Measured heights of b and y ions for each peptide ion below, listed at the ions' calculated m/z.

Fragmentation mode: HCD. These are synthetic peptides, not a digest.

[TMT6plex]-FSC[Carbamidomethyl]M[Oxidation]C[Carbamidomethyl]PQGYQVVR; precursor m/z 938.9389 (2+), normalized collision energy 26
175.119 / 100.0 [y1],
274.187 / 18.0 [y2],
373.256 / 15.0 [y3],
377.239 / 89.0 [b1],
464.271 / 30.0 [b2],
501.314 / 19.0 [y4],
624.301 / 28.0 [b3],
664.378 / 11.0 [y5],
721.399 / 22.0 [y6],
771.337 / 26.0 [b4],
946.510 / 92.0 [y8],
1106.541 / 44.0 [y9],
1156.479 / 22.0 [b7],
1213.500 / 13.0 [b8],
1253.577 / 11.0 [y10],
1376.563 / 15.0 [b9],
1413.607 / 15.0 [y11],
1500.639 / 52.0 [y12],
1504.622 / 13.0 [b10],
1603.690 / 13.0 [b11],
1702.759 / 23.0 [b12]

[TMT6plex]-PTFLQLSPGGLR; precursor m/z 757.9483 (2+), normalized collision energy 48
175.119 / 100.0 [y1],
288.203 / 9.0 [y2],
327.223 / 4.0 [b1],
345.224 / 10.0 [y3],
402.246 / 5.0 [y4],
428.271 / 65.0 [b2],
499.299 / 52.0 [y5],
544.317 / 2.0 [y10²⁺],
575.339 / 87.0 [b3],
586.331 / 20.0 [y6],
688.423 / 48.0 [b4],
699.415 / 14.0 [y7],
816.482 / 47.0 [b5],
827.473 / 9.0 [y8],
929.566 / 7.0 [b6],
940.557 / 9.0 [y9],
1016.598 / 3.0 [b7],
1087.626 / 6.0 [y10],
1188.674 / 4.0 [y11]

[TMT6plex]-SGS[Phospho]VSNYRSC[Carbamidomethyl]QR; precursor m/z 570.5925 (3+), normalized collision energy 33
175.119 / 30.0 [y1],
275.624 / 4.0 [y4²⁺],
303.178 / 5.0 [y2],
317.202 / 4.0 [b1],
353.674 / 3.0 [y5²⁺],
374.224 / 5.0 [b2],
435.206 / 23.0 [y6²⁺],
463.208 / 9.0 [y3],
492.227 / 19.0 [y7²⁺],
535.743 / 36.0 [y8²⁺],
550.240 / 36.0 [y4],
580.769 / 4.0 [b8²⁺],
585.278 / 100.0 [y9²⁺],
768.329 / 6.0 [b11²⁺]

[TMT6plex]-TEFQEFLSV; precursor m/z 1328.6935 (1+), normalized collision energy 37
331.218 / 34.0 [b1],
460.260 / 100.0 [b2],
607.329 / 51.0 [b3],
735.387 / 74.0 [b4],
864.430 / 97.0 [b5],
1011.498 / 35.0 [b6],
1124.583 / 7.0 [b7],
1211.615 / 3.0 [b8]

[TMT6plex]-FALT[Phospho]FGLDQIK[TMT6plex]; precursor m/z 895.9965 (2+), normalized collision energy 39
376.276 / 91.0 [y1],
377.239 / 86.0 [b1],
448.276 / 100.0 [b2],
489.360 / 29.0 [y2],
561.360 / 45.0 [b3],
617.418 / 78.0 [y3],
732.445 / 28.0 [y4],
845.529 / 7.0 [y5],
902.551 / 35.0 [y6],
1049.619 / 33.0 [y7]

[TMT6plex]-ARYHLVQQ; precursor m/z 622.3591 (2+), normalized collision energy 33
147.076 / 9.0 [y1],
275.135 / 12.0 [y2],
374.203 / 3.0 [y3],
379.219 / 12.0 [b4²⁺],
435.761 / 29.0 [b5²⁺],
485.295 / 50.0 [b6²⁺],
549.325 / 100.0 [b7²⁺],
620.372 / 4.0 [b3],
624.346 / 3.0 [y5],
757.431 / 10.0 [b4],
870.515 / 11.0 [b5],
969.583 / 24.0 [b6],
1097.642 / 5.0 [b7]

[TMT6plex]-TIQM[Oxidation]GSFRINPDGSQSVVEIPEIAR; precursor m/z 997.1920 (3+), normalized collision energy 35
175.119 / 26.7 [y1],
246.156 / 3.3 [y2],
331.218 / 26.7 [b1],
359.240 / 20.0 [y3],
444.302 / 20.0 [b2],
572.361 / 16.7 [b3],
583.813 / 3.3 [b8²⁺],
585.336 / 30.0 [y5],
697.377 / 6.7 [b10²⁺],
698.420 / 30.0 [y6],
798.915 / 3.3 [y15²⁺],
803.416 / 20.0 [b12²⁺],
827.462 / 13.3 [y7],
831.927 / 3.3 [b13²⁺],
875.443 / 3.3 [b14²⁺],
926.531 / 23.3 [y8],
939.472 / 6.7 [b15²⁺],
982.989 / 6.7 [b16²⁺],
1025.599 / 10.0 [y9],
1032.523 / 6.7 [b17²⁺],
1064.063 / 6.7 [y19²⁺],
1082.057 / 6.7 [b18²⁺],
1107.579 / 3.3 [y20²⁺],
1112.631 / 16.7 [y10],
1136.090 / 16.7 [y21²⁺],
1146.578 / 10.0 [b19²⁺],
1240.690 / 6.7 [y11],
1327.722 / 3.3 [y12],
1384.743 / 100.0 [y13],
1596.823 / 10.0 [y15],
1710.866 / 3.3 [y16]

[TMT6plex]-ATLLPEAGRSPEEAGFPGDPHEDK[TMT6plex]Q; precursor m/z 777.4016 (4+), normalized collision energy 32
301.207 / 3.0 [b1],
402.255 / 2.0 [b2],
443.235 / 22.0 [y5²⁺],
491.761 / 100.0 [y6²⁺],
504.334 / 6.0 [y2],
515.339 / 6.0 [b3],
569.843 / 2.0 [b9²⁺],
613.359 / 1.0 [b10²⁺],
619.361 / 8.0 [y3],
626.312 / 8.0 [y9²⁺],
628.423 / 12.0 [b4],
726.406 / 2.0 [b12²⁺],
748.404 / 20.0 [y4],
751.696 / 1.0 [y19³⁺],
787.068 / 1.0 [b21³⁺],
790.928 / 4.0 [b13²⁺],
826.446 / 3.0 [b14²⁺],
830.082 / 1.0 [b22³⁺],
854.518 / 2.0 [b6],
854.957 / 12.0 [b15²⁺],
868.424 / 1.0 [b23³⁺],
885.463 / 3.0 [y5],
928.491 / 17.0 [b16²⁺],
982.516 / 5.0 [y6],
1005.528 / 2.0 [b18²⁺],
1063.042 / 83.0 [b19²⁺],
1251.617 / 2.0 [y9]

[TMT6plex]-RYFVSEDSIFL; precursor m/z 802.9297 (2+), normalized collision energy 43
132.102 / 4.0 [y1],
279.170 / 14.0 [y2],
386.271 / 9.0 [b1],
441.755 / 4.0 [b5²⁺],
506.277 / 12.0 [b6²⁺],
549.335 / 1.0 [b2],
563.790 / 100.0 [b7²⁺],
607.306 / 20.0 [b8²⁺],
696.403 / 4.0 [b3],
795.471 / 3.0 [b4],
882.503 / 3.0 [b5],
1011.546 / 6.0 [b6],
1126.573 / 43.0 [b7],
1213.605 / 10.0 [b8]

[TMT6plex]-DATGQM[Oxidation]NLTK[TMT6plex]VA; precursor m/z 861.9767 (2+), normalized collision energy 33
345.197 / 100.0 [b1],
416.234 / 46.0 [b2],
517.282 / 32.0 [b3],
546.381 / 36.0 [y3],
574.303 / 19.0 [b4],
647.429 / 27.0 [y4],
702.362 / 25.0 [b5],
760.513 / 8.0 [y5],
767.919 / 17.0 [b10²⁺],
817.453 / 10.0 [b11²⁺],
849.397 / 2.0 [b6],
874.556 / 12.0 [y6],
963.440 / 3.0 [b7],
1021.591 / 1.0 [y7],
1076.524 / 3.0 [b8],
1177.572 / 1.0 [b9],
1206.671 / 2.0 [y9]

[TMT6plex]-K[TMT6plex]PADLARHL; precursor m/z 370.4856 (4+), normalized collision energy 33
132.102 / 7.0 [y1],
248.653 / 2.0 [y4²⁺],
269.161 / 7.0 [y2],
294.218 / 36.0 [b1²⁺],
305.195 / 8.0 [y5²⁺],
378.263 / 18.0 [b3²⁺],
404.261 / 23.0 [b7³⁺],
425.262 / 9.0 [y3],
435.776 / 100.0 [b4²⁺],
446.754 / 2.0 [y8²⁺],
449.947 / 7.0 [b8³⁺],
492.318 / 7.0 [b5²⁺],
496.299 / 27.0 [y4],
527.837 / 7.0 [b6²⁺],
587.428 / 2.0 [b1],
605.887 / 9.0 [b7²⁺],
609.383 / 5.0 [y5],
724.410 / 3.0 [y6],
795.447 / 2.0 [y7]